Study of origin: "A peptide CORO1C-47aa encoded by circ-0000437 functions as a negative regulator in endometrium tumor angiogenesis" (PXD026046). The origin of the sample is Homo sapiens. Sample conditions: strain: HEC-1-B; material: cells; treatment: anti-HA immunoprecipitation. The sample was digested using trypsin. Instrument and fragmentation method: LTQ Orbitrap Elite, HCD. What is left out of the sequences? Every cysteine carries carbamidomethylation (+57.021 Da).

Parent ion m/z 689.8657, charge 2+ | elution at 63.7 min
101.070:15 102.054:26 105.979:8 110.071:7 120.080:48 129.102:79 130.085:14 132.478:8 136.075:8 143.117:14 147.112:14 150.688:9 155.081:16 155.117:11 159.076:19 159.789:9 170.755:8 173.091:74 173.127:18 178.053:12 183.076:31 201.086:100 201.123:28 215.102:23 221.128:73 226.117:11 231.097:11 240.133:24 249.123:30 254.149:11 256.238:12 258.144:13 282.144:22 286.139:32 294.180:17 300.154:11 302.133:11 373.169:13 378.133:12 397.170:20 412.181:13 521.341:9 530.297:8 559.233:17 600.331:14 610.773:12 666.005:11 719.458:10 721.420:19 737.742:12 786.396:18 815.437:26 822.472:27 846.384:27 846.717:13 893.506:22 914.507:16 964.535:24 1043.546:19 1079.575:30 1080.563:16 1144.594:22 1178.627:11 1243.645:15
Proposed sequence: EAVDAATAEKVFK
ID confidence: 99%
Modified residues: none
Chemical formula: C61H99N15O21
Monoisotopic mass: 1377.7140 Da
Error: +2.1 ppm
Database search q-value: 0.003
Protein: Immunoglobulin G-binding protein G (spg, P06654)
Termini: one end was not made by the enzyme
Assigned peaks: 147.11: y1, 294.18: y2, 521.34: y4, 721.42: y6, 822.47: y7, 893.51: y8, 964.54: y9, 1079.58: y10, 1178.63: y11, 201.09: b2, 300.15: b3, 129.10: y1-H2O, 130.09: y1-NH3, 183.08: b2-H2O, 282.14: b3-H2O, 397.17: b4-H2O, 102.05: a1, 173.09: a2, 286.14: internal-AVD, 302.13: internal-TAE, 373.17: internal-ATAE, 120.08: immonium F